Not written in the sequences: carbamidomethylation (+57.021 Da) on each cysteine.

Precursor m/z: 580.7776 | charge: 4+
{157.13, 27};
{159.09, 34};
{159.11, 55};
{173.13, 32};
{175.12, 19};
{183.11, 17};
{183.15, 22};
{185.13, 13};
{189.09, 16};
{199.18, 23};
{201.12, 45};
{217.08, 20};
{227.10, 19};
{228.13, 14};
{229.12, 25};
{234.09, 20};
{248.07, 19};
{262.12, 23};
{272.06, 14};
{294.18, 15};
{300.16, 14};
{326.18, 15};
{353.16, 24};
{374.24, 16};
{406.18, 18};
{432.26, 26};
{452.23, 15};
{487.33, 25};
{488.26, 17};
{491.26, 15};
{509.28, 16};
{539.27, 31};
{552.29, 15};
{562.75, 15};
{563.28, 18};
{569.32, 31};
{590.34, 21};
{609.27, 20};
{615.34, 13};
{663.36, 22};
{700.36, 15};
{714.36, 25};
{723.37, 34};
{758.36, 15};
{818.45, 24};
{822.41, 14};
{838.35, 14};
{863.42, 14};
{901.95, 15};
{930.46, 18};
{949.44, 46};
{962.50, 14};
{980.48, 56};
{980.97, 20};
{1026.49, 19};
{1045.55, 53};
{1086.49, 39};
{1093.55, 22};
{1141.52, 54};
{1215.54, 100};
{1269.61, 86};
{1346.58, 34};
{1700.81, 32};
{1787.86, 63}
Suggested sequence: LSCTASGFNIKDYYMHWVK
Reliability: 99%
Chemical formula: C106H154N26O29S2; Monoisotopic mass: 2319.0816 Da; Precursor mass error: -0.2 ppm; Matched intensity: 35%; Order taken from the database: L1-S2, T4-A5, F8-I10, W17-K19
Peaks accounted for:
{157.13, 27} = unknown;
{159.09, 34} = W immonium;
{159.11, 55} = unknown;
{173.13, 32} = a2;
{175.12, 19} = unknown;
{183.11, 17} = b2-H2O;
{183.15, 22} = unknown;
{185.13, 13} = unknown;
{189.09, 16} = unknown;
{199.18, 23} = unknown;
{201.12, 45} = b2;
{217.08, 20} = unknown;
{227.10, 19} = unknown;
{228.13, 14} = unknown;
{229.12, 25} = unknown;
{234.09, 20} = unknown;
{248.07, 19} = unknown;
{262.12, 23} = unknown;
{272.06, 14} = unknown;
{294.18, 15} = unknown;
{300.16, 14} = unknown;
{326.18, 15} = unknown;
{353.16, 24} = unknown;
{374.24, 16} = unknown;
{406.18, 18} = int(SGFN);
{432.26, 26} = y3;
{452.23, 15} = unknown;
{487.33, 25} = unknown;
{488.26, 17} = unknown;
{491.26, 15} = unknown;
{509.28, 16} = unknown;
{539.27, 31} = unknown;
{552.29, 15} = y4-NH3;
{562.75, 15} = y8-NH3++;
{563.28, 18} = unknown;
{569.32, 31} = y4;
{590.34, 21} = unknown;
{609.27, 20} = unknown;
{615.34, 13} = unknown;
{663.36, 22} = unknown;
{700.36, 15} = y5;
{714.36, 25} = unknown;
{723.37, 34} = unknown;
{758.36, 15} = unknown;
{818.45, 24} = unknown;
{822.41, 14} = y12++;
{838.35, 14} = unknown;
{863.42, 14} = y6;
{901.95, 15} = unknown;
{930.46, 18} = unknown;
{949.44, 46} = unknown;
{962.50, 14} = unknown;
{980.48, 56} = y16++;
{980.97, 20} = unknown;
{1026.49, 19} = y7;
{1045.55, 53} = unknown;
{1086.49, 39} = unknown;
{1093.55, 22} = unknown;
{1141.52, 54} = y8;
{1215.54, 100} = unknown;
{1269.61, 86} = y9;
{1346.58, 34} = unknown;
{1700.81, 32} = y13;
{1787.86, 63} = y14

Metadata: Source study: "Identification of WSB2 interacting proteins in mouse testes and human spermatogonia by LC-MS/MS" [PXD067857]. Organisms in this study: Homo sapiens and Mus musculus. The protein sample was treated with trypsin for digestion. MS instrument: Orbitrap Fusion Lumos. The peak lists were processed by MaxQuant, which moves fragments of known charge to their 1+ m/z.